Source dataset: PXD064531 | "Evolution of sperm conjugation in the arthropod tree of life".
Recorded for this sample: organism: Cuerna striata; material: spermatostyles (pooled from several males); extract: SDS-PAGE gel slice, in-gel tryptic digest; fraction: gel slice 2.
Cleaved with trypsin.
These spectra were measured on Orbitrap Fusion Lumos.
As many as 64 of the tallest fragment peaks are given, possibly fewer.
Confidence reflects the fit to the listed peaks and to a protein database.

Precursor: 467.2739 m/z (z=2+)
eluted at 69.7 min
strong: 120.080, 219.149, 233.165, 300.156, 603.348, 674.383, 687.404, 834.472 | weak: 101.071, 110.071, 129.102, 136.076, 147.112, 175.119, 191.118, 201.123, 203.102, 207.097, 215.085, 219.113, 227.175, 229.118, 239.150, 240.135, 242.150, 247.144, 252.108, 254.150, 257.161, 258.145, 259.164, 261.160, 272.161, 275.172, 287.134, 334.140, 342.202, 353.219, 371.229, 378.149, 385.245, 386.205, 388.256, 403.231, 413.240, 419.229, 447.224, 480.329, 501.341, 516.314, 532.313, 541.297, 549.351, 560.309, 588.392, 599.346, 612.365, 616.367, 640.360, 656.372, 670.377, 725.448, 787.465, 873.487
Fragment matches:
| m/z | ion |
|---|---|
| 120.080 | imm. F |
| 687.404 | y(6)+ |
| 219.149 | a(2)+ |
| 834.472 | y(7)+ |
| 300.156 | int(ADI) |
| 388.256 | y(3)+ |
| 258.145 | y(2)-NH3+ |
| 275.172 | y(2)+ |
| 501.341 | y(4)+ |
| 616.367 | y(5)+ |
| 334.140 | int(FAD) |
| 247.144 | b(2)+ |
| 413.240 | int(ADIL) |
| 257.161 | y(2)-H2O+ |
| 447.224 | int(FADI) |
| 242.150 | int(LQ) |
| 147.112 | y(1)+ |
| 129.102 | y(1)-H2O+ |
| 201.123 | int(DI-CO) |
| 229.118 | int(DI) |
| 191.118 | int(FA-CO) |
| 371.229 | y(3)-NH3+ |
| 670.377 | y(6)-NH3+ |
| 219.113 | int(FA) |
| 342.202 | int(DIL) |
| 101.071 | imm. Q |
| 227.175 | int(IL) |
| 599.346 | y(5)-NH3+ |
Proposed peptides:
* VFADILQK - 0.99
Mods: none
Formula: C44H72N10O12
Precursor mass error: +0.1 ppm
Backbone bonds with an ion: 7 of 7
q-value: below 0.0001
Measured neutral mass: 932.533 Da
Residues the ladder does not order: none
Probable second peptide in the scan: FLASLVER (2+), giving y(1)+ 175.119, b(2)+ 261.160, y(3)+ 403.231, b(4)+ 419.229, y(4)+ 516.314, b(5)+ 532.313, y(5)+ 603.348, y(6)+ 674.383, y(7)+ 787.465